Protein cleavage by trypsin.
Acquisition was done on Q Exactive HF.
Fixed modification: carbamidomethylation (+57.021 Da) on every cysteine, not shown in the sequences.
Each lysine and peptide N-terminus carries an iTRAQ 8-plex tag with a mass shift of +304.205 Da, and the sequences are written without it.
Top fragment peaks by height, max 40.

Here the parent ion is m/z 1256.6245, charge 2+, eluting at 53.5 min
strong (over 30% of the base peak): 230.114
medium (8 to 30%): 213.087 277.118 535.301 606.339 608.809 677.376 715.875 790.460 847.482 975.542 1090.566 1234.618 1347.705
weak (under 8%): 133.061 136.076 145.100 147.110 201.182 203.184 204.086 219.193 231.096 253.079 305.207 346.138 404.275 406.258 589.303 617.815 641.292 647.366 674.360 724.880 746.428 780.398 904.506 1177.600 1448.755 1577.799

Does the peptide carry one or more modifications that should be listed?
No, nothing to report.

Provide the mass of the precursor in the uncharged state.
It comes to 2511.234 Da, via (m/z − 1.00728) × 2.

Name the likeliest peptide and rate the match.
{"TEAALGGADSGLTEFESATGIPN": "high"}

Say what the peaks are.
133.061 -> y_1, 213.087 -> y_2-NH3, 230.114 -> y_2, 231.096 -> int(TE), 277.118 -> int(EF), 406.258 -> b_1, 535.301 -> b_2, 606.339 -> b_3, 677.376 -> b_4, 790.460 -> b_5, 847.482 -> b_6, 904.506 -> b_7, 975.542 -> b_8, 1090.566 -> b_9, 1177.600 -> b_10, 1234.618 -> b_11, 1347.705 -> b_12, 1448.755 -> b_13, 1577.799 -> b_14

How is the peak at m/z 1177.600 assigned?
The identity of the m/z 1177.600 peak is b_10: the first 10 residues (TEAALGGADS), charge 1+.

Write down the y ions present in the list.
y1 and y2.